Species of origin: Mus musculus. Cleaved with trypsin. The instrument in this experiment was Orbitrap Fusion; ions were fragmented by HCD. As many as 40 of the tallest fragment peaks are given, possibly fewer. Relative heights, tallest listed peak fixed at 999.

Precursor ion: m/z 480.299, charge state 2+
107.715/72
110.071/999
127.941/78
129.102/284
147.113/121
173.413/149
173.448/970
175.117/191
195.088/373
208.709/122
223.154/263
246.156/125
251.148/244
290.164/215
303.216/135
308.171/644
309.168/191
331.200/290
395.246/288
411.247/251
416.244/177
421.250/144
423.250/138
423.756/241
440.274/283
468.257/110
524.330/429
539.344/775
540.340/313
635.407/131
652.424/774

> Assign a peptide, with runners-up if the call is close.
LGHLVHRK
Reliability: 99%

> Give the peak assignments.
imm(H): 110.071
y_1-H2O: 129.102
y_1: 147.113
int(GH): 195.088
int(HL-CO): 223.154
int(HL): 251.148
b_3-H2O: 290.164
y_2: 303.216
b_3: 308.171
y_6 2+: 395.246
b_4: 421.250
y_3-NH3: 423.250
y_7 2+: 423.756
y_3: 440.274
y_4: 539.344
y_5-NH3: 635.407
y_5: 652.424

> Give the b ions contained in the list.
b3 and b4.

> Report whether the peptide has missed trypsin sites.
1 missed, following R7.

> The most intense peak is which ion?
That peak, m/z 110.071, is imm(H): the immonium ion of histidine.